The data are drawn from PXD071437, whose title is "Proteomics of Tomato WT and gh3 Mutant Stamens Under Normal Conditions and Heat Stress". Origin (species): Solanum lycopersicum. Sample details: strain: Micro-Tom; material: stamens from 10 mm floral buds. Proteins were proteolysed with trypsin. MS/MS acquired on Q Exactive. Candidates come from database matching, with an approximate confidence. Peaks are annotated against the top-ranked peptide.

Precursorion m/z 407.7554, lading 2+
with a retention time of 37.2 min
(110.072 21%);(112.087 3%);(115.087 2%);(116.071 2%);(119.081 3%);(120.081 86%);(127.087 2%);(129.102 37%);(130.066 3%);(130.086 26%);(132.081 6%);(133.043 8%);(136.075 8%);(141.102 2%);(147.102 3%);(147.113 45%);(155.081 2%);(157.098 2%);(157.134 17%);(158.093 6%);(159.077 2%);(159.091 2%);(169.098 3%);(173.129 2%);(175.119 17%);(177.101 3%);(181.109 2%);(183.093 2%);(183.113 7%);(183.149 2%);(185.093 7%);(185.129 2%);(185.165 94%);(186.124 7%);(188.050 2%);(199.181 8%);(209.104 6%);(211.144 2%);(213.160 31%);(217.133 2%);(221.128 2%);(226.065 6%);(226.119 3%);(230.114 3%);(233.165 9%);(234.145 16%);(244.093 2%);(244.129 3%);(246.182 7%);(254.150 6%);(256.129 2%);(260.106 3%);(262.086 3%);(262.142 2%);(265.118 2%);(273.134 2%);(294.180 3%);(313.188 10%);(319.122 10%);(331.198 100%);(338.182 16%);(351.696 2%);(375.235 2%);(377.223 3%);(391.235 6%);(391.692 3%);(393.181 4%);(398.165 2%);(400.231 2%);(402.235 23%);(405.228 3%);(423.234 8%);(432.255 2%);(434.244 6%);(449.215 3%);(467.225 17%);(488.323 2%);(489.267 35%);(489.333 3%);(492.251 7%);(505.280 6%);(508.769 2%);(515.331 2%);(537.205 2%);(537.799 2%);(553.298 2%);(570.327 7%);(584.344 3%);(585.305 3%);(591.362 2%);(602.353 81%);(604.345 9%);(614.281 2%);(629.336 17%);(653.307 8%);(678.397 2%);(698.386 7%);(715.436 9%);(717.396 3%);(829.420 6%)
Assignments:
147.11,y1
234.15,y2
331.20,y3
402.24,y4
489.27,y5
602.35,y6
715.44,y7
213.16,b2
129.10,y1-H2O
130.09,y1-NH3
313.19,y3-H2O
584.34,y6-H2O
185.17,a2
141.10,int. AP-CO
157.10,int. PS-CO
159.08,int. SA
169.10,int. AP
185.09,int. PS
256.13,int. SAP
First choice: VIISAPSK, 99%
Precursor error: +0.3 ppm | Explained intensity: 53% | Bond coverage: 7 of 7 | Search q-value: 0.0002 | Protein: Glyceraldehyde-3-phosphate dehydrogenase (A0A3Q7FRA5) | Position in protein: 137-144